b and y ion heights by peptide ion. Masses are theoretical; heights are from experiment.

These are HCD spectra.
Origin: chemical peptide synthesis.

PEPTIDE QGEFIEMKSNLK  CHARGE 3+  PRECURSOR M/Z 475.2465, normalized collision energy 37
461.272,999 = y_4
589.367,679 = y_5
147.113,609 = y_1
849.450,609 = y_7
720.407,579 = y_6
374.240,220 = y_3
260.197,210 = y_2
360.707,200 = y_6^2+
481.771,190 = y_8^2+
962.534,110 = y_8
186.087,90 = b_2
425.229,80 = y_7^2+
555.305,80 = y_9^2+
295.187,60 = y_5^2+
315.130,60 = b_3
462.198,40 = b_4

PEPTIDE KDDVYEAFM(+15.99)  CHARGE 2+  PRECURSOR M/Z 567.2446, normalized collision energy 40
166.053,999 = y_1
313.122,270 = y_2
244.129,110 = b_2
359.156,100 = b_3
621.288,80 = b_5
750.330,80 = b_6
458.225,60 = b_4
821.368,40 = b_7
384.159,20 = y_3

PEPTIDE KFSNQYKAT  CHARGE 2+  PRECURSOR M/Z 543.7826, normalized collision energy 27
484.253,999 = b_8^2+
768.367,505 = b_6
896.462,349 = b_7
958.463,349 = y_8
120.066,289 = y_1
811.394,277 = y_7
191.103,253 = y_2
605.304,156 = b_5
276.171,132 = b_2
319.198,120 = y_3
448.735,120 = b_7^2+
482.261,96 = y_4
724.362,72 = y_6

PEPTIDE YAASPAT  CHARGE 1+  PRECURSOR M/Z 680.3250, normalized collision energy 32
288.155,999 = y_3
235.108,260 = b_2
306.145,190 = b_3
375.187,190 = y_4
393.177,90 = b_4
191.103,40 = y_2
490.230,40 = b_5
561.267,30 = b_6

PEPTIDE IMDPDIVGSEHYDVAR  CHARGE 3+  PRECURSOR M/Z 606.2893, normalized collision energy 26
786.868,999 = y_14^2+
729.355,959 = y_13^2+
852.388,320 = y_15^2+
1033.470,200 = y_9
360.159,180 = b_3
245.132,160 = b_2
566.773,100 = y_10^2+
623.315,100 = y_5
1132.538,80 = y_10
517.239,70 = y_9^2+
680.828,70 = y_12^2+
175.119,50 = y_1
345.224,40 = y_3
976.448,40 = y_8
572.238,30 = b_5
460.251,20 = y_4
760.374,20 = y_6
784.391,20 = b_7
889.416,20 = y_7

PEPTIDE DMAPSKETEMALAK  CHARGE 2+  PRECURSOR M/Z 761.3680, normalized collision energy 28
602.816,999 = y_11^2+
638.334,444 = y_12^2+
247.075,333 = b_2
147.113,278 = y_1
703.855,278 = y_13^2+
1204.624,222 = y_11
218.150,166 = y_2
763.402,166 = y_7
318.112,111 = b_3
892.444,111 = y_8
1191.502,111 = b_11
510.773,55 = y_9^2+

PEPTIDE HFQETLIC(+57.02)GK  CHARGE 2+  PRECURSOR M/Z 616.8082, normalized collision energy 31
364.165,999 = y_3
285.135,919 = b_2
948.482,539 = y_8
1095.550,470 = y_9
756.367,400 = b_6
204.134,380 = y_2
477.249,290 = y_4
820.423,290 = y_7
869.452,260 = b_7
691.381,220 = y_6
147.113,170 = y_1
643.283,140 = b_5
542.236,120 = b_4
590.333,90 = y_5
413.193,80 = b_3
1029.482,70 = b_8
1086.504,60 = b_9
322.145,20 = b_5^2+